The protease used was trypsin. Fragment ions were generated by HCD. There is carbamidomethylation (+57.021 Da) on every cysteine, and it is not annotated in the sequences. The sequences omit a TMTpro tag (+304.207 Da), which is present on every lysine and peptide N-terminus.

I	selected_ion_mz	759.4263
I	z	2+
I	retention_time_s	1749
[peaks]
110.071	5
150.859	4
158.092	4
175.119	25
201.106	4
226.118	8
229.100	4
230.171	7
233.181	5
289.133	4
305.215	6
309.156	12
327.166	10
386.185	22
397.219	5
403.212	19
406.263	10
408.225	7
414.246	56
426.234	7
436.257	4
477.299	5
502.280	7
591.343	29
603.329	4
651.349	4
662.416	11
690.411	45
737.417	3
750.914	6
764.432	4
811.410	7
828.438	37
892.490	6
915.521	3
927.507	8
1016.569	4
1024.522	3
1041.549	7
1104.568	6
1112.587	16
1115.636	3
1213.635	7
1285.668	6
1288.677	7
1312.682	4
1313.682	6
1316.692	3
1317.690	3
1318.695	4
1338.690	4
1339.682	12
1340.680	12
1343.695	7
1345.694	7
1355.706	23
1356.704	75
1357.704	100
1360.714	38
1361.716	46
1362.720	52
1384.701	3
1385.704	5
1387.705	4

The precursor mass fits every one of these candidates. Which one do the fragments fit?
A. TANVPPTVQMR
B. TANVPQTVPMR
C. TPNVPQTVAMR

Choose B, TANVPQTVPMR. Tally of matched b and y ions: 9 for A, 15 for B and 3 for C.

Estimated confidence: 99%
Peak assignments: 158.092: y1-NH3+, 175.119: y1+, 289.133: y2-NH3+, 305.215: tag ion, 309.156: internal-PQT-H2O, 327.166: internal-PQT, 386.185: y3-NH3+, 403.212: y3+, 406.263: b1+, 426.234: internal-VPQT, 477.299: b2+, 502.280: y4+, 591.343: b3+, 603.329: y5+, 662.416: a4+, 690.411: b4+, 750.914: prec-NH3++, 811.410: y7-NH3+, 828.438: y7+, 915.521: b6+, 927.507: y8+, 1016.569: b7+, 1024.522: y9-NH3+, 1041.549: y9+, 1112.587: y10+, 1115.636: b8+